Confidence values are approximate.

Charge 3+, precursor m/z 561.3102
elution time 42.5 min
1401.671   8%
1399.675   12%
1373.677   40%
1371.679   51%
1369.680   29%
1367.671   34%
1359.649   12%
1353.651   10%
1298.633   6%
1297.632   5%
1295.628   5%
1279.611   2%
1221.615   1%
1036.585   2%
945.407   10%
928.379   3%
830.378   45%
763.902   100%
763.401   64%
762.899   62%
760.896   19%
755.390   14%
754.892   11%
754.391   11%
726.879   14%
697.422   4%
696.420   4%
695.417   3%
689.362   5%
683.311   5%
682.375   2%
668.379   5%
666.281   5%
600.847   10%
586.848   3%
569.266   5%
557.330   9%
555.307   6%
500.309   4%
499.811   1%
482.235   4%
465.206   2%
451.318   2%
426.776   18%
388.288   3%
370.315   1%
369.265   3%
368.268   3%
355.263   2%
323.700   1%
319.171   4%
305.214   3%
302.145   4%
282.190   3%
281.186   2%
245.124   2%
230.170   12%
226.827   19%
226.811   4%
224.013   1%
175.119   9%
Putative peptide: (tmtpro)-K(tmtpro)DFNSYGSR
Est. probability: 99%
Next best: none
Mods: a TMTpro tag on the N-terminus and a TMTpro tag on K1
Calculated mass: 1680.9081 Da
Error: +0.4 ppm
Matched intensity: 21%
Cleavages seen: 7 of 8
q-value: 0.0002
Neutral mass: 1680.909 Da
Annotation:
830.38	y7+
426.78	b2++
600.85	b5++
945.41	y8+
175.12	y1+
557.33	b4++
555.31	precursor-H2O+++
683.31	y6+
569.27	y5+
666.28	y6-NH3+
500.31	b3++
302.15	y3-NH3+
482.24	y4+
319.17	y3+
305.21	whole tag
369.27	b1++
928.38	y8-NH3+
682.38	b6++
465.21	y4-NH3+
245.12	y2-NH3+

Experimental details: The protease used was trypsin. The mass spectrometer was Orbitrap Fusion Lumos.